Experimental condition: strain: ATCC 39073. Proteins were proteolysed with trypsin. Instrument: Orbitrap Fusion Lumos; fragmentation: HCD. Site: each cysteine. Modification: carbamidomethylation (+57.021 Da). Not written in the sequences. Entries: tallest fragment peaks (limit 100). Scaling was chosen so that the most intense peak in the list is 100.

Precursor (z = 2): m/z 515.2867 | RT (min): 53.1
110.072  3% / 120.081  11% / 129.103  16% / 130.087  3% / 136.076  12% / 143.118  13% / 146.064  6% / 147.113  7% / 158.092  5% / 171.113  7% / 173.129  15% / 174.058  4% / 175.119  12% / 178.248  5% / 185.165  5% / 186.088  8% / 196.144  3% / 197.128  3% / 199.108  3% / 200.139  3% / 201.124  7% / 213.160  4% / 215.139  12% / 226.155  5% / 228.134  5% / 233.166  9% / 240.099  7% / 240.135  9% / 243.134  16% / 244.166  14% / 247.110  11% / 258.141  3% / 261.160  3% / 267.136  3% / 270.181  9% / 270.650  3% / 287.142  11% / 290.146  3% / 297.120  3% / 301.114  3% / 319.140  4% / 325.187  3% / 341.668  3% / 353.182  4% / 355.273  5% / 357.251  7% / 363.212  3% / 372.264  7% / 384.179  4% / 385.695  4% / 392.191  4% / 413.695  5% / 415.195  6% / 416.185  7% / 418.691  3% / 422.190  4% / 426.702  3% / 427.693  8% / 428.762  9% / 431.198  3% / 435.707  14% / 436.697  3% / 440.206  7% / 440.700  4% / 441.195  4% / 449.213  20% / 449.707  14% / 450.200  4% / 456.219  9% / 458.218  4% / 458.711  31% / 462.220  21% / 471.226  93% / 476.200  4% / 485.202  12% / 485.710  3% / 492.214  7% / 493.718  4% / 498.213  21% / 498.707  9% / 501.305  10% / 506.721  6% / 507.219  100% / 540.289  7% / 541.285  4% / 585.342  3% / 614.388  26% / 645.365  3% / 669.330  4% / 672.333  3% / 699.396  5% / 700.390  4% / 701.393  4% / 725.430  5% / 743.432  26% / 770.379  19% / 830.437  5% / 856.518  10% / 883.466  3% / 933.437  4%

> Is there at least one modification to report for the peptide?
Yes - acetylation on the N-terminus.

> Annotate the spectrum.
147.113 y1 +K, 244.166 y2 +P, 372.264 y3 +K, 501.305 y4 +E, 614.388 y5 +I, 743.432 y6 +E, 856.518 y7 +L, 428.762 y7^2+, 174.058 b1 +(+42.01)-M, 287.142 b2 +L, 416.185 b3 +E, 883.466 b7, 129.103 y1-H2O, 130.087 y1-NH3, 226.155 y2-H2O, 725.430 y6-H2O, 363.212 y6-H2O^2+, 146.064 a1

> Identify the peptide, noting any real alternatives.
(+42.01)-MLEIEKPK (confidence 99%)

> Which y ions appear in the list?
y1, y2, y3, y4, y5, y6 and y7.

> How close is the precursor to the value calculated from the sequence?
A theoretical m/z of 515.2861 puts the error at +1.2 ppm.